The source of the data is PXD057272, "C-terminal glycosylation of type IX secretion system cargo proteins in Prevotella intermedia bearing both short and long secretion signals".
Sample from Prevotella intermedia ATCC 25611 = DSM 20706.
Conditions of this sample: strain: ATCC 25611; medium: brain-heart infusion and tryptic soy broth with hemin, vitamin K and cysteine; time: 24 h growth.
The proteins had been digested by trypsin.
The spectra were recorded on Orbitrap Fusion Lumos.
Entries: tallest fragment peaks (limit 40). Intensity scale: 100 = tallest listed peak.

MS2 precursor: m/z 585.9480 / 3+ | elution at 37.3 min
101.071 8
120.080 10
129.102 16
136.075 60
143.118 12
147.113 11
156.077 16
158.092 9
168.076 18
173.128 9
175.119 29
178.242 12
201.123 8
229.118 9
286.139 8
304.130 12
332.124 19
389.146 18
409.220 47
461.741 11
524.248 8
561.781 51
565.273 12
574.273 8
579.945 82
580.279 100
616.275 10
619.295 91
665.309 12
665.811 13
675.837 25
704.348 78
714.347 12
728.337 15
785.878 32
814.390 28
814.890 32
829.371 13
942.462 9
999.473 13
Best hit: QGYGIDAERLEDYAR
Match probability: 99%
Close rivals: none found
Monoisotopic mass: 1754.8224 Da | Backbone bonds with an ion: 10 of 14 | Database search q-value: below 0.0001 | From protein: Uridylate kinase (pyrH, A0A2D3LJI7) | Precursor neutral mass: 1754.822 Da
Fragment matches:
101.071 8 a1
120.080 10 unassigned
129.102 16 unassigned
136.075 60 imm(Y)
143.118 12 unassigned
147.113 11 unassigned
156.077 16 unassigned
158.092 9 a2
168.076 18 b2-H2O
173.128 9 unassigned
175.119 29 y1
178.242 12 unassigned
201.123 8 internal-ID-CO
229.118 9 internal-ID
286.139 8 internal-GID
304.130 12 unassigned
332.124 19 b3-NH3
389.146 18 b4-NH3
409.220 47 y3
461.741 11 y7^2
524.248 8 y4
561.781 51 y9^2
565.273 12 unassigned
574.273 8 unassigned
579.945 82 parent-H2O^3
580.279 100 parent-NH3^3
616.275 10 b6-H2O
619.295 91 y10^2
665.309 12 b12-H2O^2
665.811 13 b12-H2O^2 iso1
675.837 25 y11^2
704.348 78 y12^2
714.347 12 unassigned
728.337 15 unassigned
785.878 32 y13^2
814.390 28 y14^2
814.890 32 y14^2 iso1
829.371 13 unassigned
942.462 9 unassigned
999.473 13 unassigned